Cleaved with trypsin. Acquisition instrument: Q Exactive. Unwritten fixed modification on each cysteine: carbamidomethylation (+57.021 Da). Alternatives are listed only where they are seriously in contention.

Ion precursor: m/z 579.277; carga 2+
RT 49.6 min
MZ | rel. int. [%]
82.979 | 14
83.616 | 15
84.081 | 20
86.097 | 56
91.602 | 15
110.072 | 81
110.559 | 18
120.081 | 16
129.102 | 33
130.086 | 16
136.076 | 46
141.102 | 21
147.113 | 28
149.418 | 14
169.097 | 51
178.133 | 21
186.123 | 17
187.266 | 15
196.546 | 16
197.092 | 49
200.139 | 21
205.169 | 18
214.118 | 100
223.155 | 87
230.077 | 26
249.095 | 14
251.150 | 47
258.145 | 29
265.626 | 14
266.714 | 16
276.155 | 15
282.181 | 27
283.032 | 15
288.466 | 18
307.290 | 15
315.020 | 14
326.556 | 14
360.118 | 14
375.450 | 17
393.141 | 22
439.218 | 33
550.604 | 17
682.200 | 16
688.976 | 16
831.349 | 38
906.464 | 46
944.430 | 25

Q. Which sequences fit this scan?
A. VNIDNYYEK (prob. 99%)

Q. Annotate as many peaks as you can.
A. 147.113 (y1); 276.155 (y2); 439.218 (y3); 831.349 (y6); 944.430 (y7); 214.118 (b2); 129.102 (y1-18); 130.086 (y1-17); 258.145 (y2-18); 197.092 (b2-17); 186.123 (a2); 393.141 (internal-DNY); 84.081 (immonium K-17); 86.097 (immonium L/I); 136.076 (immonium Y)

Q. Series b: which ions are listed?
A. b2.

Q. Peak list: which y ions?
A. y1, y2, y3, y6 and y7.

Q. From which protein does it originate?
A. Catechol-O-methyltransferase domain containing 1 (COMTD1, A0A671WL19), residues 184 to 192.

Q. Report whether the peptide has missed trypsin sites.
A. None present.